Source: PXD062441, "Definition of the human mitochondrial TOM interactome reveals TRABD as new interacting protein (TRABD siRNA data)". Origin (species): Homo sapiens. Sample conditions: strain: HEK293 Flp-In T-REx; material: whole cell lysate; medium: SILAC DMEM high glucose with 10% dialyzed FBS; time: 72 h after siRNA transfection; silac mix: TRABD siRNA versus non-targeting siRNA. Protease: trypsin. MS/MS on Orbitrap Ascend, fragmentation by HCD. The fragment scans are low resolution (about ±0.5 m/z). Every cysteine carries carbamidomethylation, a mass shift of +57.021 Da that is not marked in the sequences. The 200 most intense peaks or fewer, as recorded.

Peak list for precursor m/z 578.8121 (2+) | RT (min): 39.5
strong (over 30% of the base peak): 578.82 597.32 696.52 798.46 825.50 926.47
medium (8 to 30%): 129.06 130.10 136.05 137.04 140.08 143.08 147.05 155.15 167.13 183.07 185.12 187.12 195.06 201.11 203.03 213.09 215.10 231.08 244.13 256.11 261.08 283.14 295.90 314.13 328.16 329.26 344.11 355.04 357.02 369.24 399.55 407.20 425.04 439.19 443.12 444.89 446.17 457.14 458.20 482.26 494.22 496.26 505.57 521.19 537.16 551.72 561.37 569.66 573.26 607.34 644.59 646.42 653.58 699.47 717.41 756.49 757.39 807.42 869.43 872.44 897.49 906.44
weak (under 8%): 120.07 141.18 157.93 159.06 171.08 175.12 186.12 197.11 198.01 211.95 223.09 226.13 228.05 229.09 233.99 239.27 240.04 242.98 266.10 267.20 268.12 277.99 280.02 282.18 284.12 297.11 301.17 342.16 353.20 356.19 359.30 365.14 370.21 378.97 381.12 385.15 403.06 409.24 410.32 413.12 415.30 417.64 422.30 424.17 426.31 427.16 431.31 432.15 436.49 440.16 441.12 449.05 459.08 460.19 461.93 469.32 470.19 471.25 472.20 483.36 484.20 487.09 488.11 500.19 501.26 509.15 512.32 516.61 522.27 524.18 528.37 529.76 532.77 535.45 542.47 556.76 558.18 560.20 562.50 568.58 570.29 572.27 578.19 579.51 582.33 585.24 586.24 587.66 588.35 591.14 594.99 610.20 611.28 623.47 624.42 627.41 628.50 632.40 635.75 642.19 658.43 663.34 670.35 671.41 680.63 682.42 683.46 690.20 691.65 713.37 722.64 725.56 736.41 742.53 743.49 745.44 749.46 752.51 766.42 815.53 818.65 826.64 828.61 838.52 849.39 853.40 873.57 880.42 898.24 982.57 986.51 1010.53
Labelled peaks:
y5 597.32
y6 696.52
y8 926.47
y7 825.50
y2 256.11
y4 482.26
precursor-H2O^2 569.66
y1 155.15
a2 203.03
b2 231.08
y3 369.24
b4-H2O 443.12
b2-H2O 213.09
b3-H2O 314.13
b5 560.20
y4 isotope 483.36
y7 isotope 826.64
Assignment: ETTEVDLLTK[Label:13C(6)15N(2)] (confident)
Formula: C43[13C]6H85N9[15N]2O20
Monoisotopic mass: 1155.6114 Da
Intensity explained: 19%
Cleavages seen: 8 of 9
From protein: ATP-binding cassette sub-family F member 2 (ABCF2, Q9UG63)
Species: Homo sapiens
Measured neutral mass: 1155.610 Da